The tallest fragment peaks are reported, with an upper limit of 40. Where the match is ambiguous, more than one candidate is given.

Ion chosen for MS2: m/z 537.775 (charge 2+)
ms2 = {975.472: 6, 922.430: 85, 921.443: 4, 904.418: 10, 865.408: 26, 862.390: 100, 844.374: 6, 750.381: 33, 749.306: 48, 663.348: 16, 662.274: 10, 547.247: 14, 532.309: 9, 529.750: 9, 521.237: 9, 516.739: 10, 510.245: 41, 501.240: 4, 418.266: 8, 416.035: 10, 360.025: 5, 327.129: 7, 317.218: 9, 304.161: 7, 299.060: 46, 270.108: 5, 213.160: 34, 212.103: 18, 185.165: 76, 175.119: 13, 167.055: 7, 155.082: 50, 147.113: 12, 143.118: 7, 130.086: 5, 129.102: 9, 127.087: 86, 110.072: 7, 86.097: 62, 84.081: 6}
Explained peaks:
y1	175.119
y2	304.161
y4	547.247
y5	662.274
y6	749.306
y7	862.390
y8	975.472
b2	213.160
y7-H2O	844.374
a2	185.165
imm. L/I	86.097
Best candidate: VILSDNEER
Confidence: secure, 99%
Mods: none; Formula: C44H75N13O18; Bond coverage: 7 of 8; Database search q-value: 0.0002; Order not fixed by the main ion series: N6-E7

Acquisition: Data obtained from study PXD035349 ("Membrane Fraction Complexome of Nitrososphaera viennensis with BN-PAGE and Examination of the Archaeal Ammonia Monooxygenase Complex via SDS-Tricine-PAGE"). Derived from Nitrososphaera viennensis EN76. For digestion, trypsin was used. The peptides were measured on Q Exactive HF. The peak lists were processed by MaxQuant, which moves fragments of known charge to their 1+ m/z.